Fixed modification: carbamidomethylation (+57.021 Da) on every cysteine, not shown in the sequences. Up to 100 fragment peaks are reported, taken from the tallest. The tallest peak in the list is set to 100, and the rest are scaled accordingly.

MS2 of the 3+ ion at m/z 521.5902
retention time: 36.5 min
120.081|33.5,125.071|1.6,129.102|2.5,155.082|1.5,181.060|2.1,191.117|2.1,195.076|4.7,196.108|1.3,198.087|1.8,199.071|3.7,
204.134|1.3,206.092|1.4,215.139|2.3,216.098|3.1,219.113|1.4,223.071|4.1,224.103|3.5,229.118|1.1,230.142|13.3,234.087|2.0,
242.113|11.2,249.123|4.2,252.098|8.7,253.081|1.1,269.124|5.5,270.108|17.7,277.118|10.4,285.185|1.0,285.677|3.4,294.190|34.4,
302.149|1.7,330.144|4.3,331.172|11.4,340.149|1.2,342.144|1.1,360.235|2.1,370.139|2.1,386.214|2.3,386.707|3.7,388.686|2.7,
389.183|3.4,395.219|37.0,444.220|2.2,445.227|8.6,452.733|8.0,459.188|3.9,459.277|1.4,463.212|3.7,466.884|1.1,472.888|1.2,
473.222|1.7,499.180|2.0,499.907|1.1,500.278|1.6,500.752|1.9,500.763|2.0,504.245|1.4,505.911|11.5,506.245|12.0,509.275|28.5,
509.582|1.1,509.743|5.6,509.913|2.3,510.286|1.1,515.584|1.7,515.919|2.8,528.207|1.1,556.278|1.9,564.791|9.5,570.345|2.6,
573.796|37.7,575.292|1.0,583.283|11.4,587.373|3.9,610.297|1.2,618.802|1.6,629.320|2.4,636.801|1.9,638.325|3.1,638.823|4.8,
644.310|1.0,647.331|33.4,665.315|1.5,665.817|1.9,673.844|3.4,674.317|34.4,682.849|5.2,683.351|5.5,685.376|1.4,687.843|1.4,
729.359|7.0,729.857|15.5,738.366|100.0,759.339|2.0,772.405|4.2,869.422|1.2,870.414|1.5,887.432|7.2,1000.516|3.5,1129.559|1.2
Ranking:
1. SQ[Ammonia-loss]AFELDSDARRGK | 75%
Assigned peaks: 204.134 y_2 +GK | 360.235 y_3 +R | 587.373 y_5 +AR | 294.190 y_5++ | 395.219 y_7++ +SD | 452.733 y_8++ +D | 509.275 y_9++ +L | 573.796 y_10++ +E | 647.331 y_11++ +F | 682.849 y_12++ +A | 738.366 y_13++ +Q[Ammonia-loss] | 199.071 b_2 +SQ[Ammonia-loss] | 270.108 b_3 +A | 129.102 y_1-H2O | 570.345 y_5-NH3 | 285.677 y_5-NH3++ | 685.376 y_6-NH3 | 772.405 y_7-NH3 | 386.214 y_7-H2O++ | 386.707 y_7-NH3++ | 887.432 y_8-NH3 | 444.220 y_8-NH3++ | 1000.516 y_9-NH3 | 500.763 y_9-NH3++ | 1129.559 y_10-NH3 | 564.791 y_10-H2O++ | 638.325 y_11-H2O++ | 638.823 y_11-NH3++ | 673.844 y_12-H2O++ | 729.359 y_13-H2O++ | 729.857 y_13-NH3++ | 181.060 b_2-H2O | 252.098 b_3-H2O | 253.081 b_3-NH3 | 528.207 b_5-H2O | 242.113 a_3 | 515.584 precursor-H2O+++ | 515.919 precursor-NH3+++ | 191.117 internal-AF-CO | 219.113 internal-AF | 229.118 internal-LD | 249.123 internal-FE-CO | 277.118 internal-FE | 330.144 internal-Q[Ammonia-loss]AF | 459.188 internal-Q[Ammonia-loss]AFE | 120.081 Imm-F | 683.351 y_12++ isotope

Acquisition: The proteins had been digested by trypsin. Which instrument and fragmentation? Orbitrap Exploris 480 and HCD.